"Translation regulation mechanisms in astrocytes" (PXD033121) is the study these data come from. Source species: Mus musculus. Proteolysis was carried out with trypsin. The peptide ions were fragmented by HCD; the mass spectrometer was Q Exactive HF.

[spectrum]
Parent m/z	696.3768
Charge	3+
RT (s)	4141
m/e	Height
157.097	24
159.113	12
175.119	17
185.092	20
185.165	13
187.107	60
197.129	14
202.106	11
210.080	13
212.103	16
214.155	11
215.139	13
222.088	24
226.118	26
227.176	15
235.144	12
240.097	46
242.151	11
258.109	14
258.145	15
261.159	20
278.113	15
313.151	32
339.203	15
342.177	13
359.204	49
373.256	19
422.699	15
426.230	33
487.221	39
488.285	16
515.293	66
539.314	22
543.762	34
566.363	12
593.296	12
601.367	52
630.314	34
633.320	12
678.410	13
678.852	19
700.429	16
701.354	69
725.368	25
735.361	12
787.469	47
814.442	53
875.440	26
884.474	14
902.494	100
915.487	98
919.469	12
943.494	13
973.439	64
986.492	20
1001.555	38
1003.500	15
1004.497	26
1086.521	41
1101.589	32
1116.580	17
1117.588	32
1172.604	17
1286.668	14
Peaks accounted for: 915.49: b8 | 701.35: y7 | 515.29: y5 | 814.44: y8 | 359.20: y3 | 630.31: y6 | 426.23: b4 | 1101.59: y10 | 313.15: b3 | 725.37: y13^2 | 157.10: a2 | 539.31: b5 | 185.09: b2 | 175.12: y1 | 339.20: int(PQL) | 1286.67: y12 | 342.18: y3-NH3 | 943.49: y17-NH3^2
Suggested sequence: SPQLLVYNAK[+58.0055]TLADGVPSR, likely, 75%